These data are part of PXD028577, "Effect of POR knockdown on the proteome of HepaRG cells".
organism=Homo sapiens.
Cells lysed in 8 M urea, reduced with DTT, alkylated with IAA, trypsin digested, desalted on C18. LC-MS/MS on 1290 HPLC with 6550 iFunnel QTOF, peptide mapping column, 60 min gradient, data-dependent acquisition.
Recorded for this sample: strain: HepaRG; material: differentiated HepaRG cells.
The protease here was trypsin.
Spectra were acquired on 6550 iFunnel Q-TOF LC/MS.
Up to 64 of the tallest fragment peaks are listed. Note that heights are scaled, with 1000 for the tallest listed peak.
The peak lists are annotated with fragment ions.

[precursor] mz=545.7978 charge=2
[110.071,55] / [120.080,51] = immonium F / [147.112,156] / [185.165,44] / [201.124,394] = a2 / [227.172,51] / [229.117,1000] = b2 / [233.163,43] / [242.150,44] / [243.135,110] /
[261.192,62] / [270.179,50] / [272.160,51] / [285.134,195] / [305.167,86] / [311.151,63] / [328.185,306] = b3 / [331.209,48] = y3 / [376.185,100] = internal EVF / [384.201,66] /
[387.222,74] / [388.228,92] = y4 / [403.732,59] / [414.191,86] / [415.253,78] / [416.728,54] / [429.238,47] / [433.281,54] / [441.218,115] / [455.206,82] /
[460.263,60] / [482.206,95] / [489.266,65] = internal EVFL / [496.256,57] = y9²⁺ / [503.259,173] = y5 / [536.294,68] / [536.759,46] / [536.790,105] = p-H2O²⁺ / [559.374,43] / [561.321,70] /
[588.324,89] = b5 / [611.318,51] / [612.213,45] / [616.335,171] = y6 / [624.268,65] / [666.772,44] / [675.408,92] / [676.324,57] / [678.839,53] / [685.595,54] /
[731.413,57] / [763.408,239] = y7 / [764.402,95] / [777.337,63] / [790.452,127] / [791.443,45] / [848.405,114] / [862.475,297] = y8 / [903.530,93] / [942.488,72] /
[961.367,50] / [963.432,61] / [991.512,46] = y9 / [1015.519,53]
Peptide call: VEVFLDGGVR
Posterior probability: 99%
Modifications: none; Molecular formula: C49H79N13O15; Precursor error: -0.7 ppm; Share of listed intensity explained: 49%; Bond coverage: 7 of 9; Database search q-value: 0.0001; Precursor neutral mass: 1089.581 Da; Order taken from the database: G8-R10